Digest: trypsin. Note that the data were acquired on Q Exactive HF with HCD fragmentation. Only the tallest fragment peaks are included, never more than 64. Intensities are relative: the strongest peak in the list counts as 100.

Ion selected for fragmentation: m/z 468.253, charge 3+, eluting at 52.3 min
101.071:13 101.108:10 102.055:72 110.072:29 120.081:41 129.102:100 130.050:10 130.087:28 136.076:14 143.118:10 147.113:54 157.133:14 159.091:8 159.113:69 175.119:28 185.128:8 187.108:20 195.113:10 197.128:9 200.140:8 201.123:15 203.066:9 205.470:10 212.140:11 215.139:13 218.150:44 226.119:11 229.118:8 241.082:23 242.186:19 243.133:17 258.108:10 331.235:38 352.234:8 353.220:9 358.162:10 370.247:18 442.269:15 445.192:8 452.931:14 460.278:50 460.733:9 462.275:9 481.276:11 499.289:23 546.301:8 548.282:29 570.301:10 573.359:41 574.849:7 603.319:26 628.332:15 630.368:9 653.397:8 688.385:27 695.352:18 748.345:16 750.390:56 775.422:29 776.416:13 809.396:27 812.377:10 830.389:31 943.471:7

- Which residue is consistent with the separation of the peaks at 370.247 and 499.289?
  They sit 129.042 apart, and that matches glutamate (E) (residue mass 129.043).

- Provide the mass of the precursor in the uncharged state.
  Mass (neutral) 1401.737 Da, computed as (m/z − 1.00728) × 3.

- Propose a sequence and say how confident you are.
  KLQEESDLELAK
Conf.: firm

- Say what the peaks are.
  147.113: y1 | 218.150: y2 | 331.235: y3 | 460.278: y4 | 573.359: y5 | 688.385: y6 | 775.422: y7 | 242.186: b2 | 370.247: b3 | 499.289: b4 | 628.332: b5 | 830.389: b7 | 943.471: b8 | 129.102: y1-H2O | 130.087: y1-NH3 | 200.140: y2-H2O | 201.123: y2-NH3 | 442.269: y4-H2O | 352.234: b3-H2O | 353.220: b3-NH3 | 481.276: b4-H2O | 812.377: b7-H2O | 101.108: a1 | 358.162: internal DLE | 445.192: internal ESDL | 101.071: Imm-Q | 102.055: Imm-E

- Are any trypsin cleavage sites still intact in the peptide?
  1; cleavage was missed after K1.

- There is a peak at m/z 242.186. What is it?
  The ion at m/z 242.186 is b2, corresponding to the first 2 residues (KL), charge 1+.

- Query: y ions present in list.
  y1, y2, y3, y4, y5, y6 and y7.

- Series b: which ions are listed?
  b2, b3, b4, b5, b7 and b8.